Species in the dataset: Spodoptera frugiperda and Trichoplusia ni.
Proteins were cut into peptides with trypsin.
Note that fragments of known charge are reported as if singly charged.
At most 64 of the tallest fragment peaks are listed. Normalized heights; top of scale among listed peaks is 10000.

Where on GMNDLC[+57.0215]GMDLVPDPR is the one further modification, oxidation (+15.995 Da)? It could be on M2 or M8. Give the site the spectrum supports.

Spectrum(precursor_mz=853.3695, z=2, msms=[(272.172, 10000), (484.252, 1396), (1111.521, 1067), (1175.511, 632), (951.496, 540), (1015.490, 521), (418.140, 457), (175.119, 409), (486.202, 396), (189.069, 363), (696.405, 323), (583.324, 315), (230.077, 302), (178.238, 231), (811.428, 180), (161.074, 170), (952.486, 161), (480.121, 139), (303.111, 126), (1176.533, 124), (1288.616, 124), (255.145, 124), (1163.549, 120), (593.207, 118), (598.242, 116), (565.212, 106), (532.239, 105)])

With the modification at M8, the peptide reads GMNDLC[+57.0215]GM[+15.9949]DLVPDPR. There is a fit between b4 at 418.140, y9 at 1015.490 and y10 at 1175.511 and M8, and none between b4 at 418.140, y9 at 1015.490 and y10 at 1175.511 and M2.

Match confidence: near certain
Peak assignments: [(175.119, "y1"), (272.172, "y2"), (484.252, "y4"), (583.324, "y5"), (696.405, "y6"), (811.428, "y7"), (1015.490, "y9"), (1175.511, "y10"), (189.069, "b2"), (303.111, "b3"), (418.140, "b4"), (255.145, "y2-NH3"), (951.496, "y9-CH4SO"), (1111.521, "y10-CH4SO"), (161.074, "a2"), (230.077, "int. ND"), (480.121, "int. C[+57.0215]GM[+15.9949]D")]